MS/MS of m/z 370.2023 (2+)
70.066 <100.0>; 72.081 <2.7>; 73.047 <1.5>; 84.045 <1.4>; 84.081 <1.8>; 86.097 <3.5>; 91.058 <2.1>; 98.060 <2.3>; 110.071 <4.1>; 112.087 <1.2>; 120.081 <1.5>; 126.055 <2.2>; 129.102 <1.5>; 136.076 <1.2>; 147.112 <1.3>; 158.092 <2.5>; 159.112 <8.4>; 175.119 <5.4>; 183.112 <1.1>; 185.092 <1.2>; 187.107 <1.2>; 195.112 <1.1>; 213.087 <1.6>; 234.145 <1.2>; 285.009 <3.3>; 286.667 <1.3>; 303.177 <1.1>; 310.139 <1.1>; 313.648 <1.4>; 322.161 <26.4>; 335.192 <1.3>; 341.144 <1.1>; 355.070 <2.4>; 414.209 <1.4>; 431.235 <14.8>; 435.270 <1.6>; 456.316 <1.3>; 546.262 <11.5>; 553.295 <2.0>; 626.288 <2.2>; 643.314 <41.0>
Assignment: SVFATSK
Match confidence: 90%
Mods: none
Formula: C33H54N8O11
Monoisotopic mass: 738.3912 Da
Error: -1.6 ppm
Explained intensity: 9%
Organism: Saccharomyces cerevisiae
Residues the ladder does not order: S1-V2, F3-A4
Peak assignments:
- imm(V), 72.08
- imm(K-NH3), 84.08
- imm(F), 120.08
- y1-H2O, 129.10
- y1, 147.11
- a2, 159.11
- b2, 187.11
- y2, 234.15
- y3, 335.19
- y5, 553.30

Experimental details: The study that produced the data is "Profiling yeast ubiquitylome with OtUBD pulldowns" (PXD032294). The specimen is from Saccharomyces cerevisiae. The digestion used trypsin. Note that the instrument was Q Exactive.